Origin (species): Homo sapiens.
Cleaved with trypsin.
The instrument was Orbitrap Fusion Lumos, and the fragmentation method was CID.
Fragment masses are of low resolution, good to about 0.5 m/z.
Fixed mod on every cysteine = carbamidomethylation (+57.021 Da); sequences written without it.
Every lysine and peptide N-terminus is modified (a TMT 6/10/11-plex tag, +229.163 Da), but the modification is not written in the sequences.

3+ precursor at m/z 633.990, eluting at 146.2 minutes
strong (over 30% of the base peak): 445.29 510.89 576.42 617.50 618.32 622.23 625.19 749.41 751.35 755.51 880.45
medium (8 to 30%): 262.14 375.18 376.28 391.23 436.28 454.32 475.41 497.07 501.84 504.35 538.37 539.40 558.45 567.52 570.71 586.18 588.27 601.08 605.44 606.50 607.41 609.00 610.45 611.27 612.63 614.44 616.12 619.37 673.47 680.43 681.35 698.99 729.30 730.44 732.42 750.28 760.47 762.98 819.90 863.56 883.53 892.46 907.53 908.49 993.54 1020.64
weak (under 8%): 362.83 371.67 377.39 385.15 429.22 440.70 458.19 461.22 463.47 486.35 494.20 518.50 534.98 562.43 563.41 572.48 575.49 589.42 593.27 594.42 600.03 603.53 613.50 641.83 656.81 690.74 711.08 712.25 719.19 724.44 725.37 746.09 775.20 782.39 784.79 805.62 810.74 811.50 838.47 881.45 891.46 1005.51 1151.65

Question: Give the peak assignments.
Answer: y2 (262.14); y3 (391.23); y7^2 (440.70); y4-H2O (486.35); b7-H2O^2 (501.84); y4 (504.35); b7^2 (510.89); b8-H2O^2 (567.52); y9^2 (570.71); b3 (572.48); b8^2 (576.42); y10-H2O^2 (605.44); y10^2 (614.44); y5 (618.32); y5 iso1 (619.37); b9^2 (641.83); b4 (673.47); b10^2 (698.99); y6 (749.41); y6 iso1 (750.28); b11^2 (755.51); b5 (760.47); b12^2 (819.90); b13^2 (863.56); y7 (880.45); y7 iso1 (881.45); b6 (907.53); b6 iso1 (908.49); y8 (993.54); b7 (1020.64); b8 (1151.65)

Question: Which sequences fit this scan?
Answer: TQLTSM[Oxidation]LMMNLESR
Match probability: 99%

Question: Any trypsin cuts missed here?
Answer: Missed sites: 0.

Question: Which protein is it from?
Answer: Mitochondrial-processing peptidase subunit alpha (PMPCA, Q10713), residues 429 to 442.